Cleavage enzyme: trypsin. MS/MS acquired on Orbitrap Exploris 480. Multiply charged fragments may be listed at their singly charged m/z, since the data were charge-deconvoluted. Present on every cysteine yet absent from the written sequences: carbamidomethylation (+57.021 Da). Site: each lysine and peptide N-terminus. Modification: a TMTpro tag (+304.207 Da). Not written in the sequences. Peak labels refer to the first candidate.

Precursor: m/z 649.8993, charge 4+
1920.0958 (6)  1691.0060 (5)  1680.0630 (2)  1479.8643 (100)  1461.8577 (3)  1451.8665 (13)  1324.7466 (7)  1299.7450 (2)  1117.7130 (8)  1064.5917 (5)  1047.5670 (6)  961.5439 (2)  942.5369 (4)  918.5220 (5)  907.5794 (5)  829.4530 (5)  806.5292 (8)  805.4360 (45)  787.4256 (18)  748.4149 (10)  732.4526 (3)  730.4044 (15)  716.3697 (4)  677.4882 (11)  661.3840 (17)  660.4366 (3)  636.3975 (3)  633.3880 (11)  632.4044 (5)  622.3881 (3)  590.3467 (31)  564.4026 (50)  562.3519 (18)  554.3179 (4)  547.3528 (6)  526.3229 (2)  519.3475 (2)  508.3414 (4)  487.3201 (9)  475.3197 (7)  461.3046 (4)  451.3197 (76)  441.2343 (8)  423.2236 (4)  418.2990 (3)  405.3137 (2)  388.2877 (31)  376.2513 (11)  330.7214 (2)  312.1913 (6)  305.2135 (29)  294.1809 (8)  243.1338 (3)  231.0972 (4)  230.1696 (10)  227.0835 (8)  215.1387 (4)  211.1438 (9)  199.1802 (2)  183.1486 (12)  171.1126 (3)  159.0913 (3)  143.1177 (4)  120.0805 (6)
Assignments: 1479.86 (b_9) | 451.32 (y_1) | 564.40 (y_2) | 805.44 (b_6) | 590.35 (b_3) | 305.21 (cleaved tag) | 787.43 (b_6-18) | 562.35 (a_3) | 661.38 (b_4) | 730.40 (b_5-18) | 1451.87 (a_9) | 183.15 (int(PL-28)) | 677.49 (y_3) | 376.25 (b_1) | 633.39 (a_4) | 748.41 (b_5) | 211.14 (int(PL)) | 294.18 (int(PLT-18)) | 806.53 (y_4) | 1117.71 (y_7) | 441.23 (int(PLTE)) | 475.32 (b_2) | 1047.57 (b_8) | 1920.10 (b_13) | 312.19 (int(PLT)) | 918.52 (b_7) | 907.58 (y_5) | 143.12 (int(GL-28)) | 554.32 (int(PLTEL)) | 215.14 (int(LT)) | 231.10 (int(TE)) | 732.45 (int(GLEK)) | 1461.86 (b_9-18) | 171.11 (int(GL)) | 243.13 (int(LE))
Ranking:
* AVDASGLEKPLTELIK, almost certain, 99%
Mods: only the fixed ones; Formula: C99[13C]21H205N21[15N]6O34; Matched intensity: 79%; Backbone bonds with an ion: 14 of 15; Precursor neutral mass: 2595.568 Da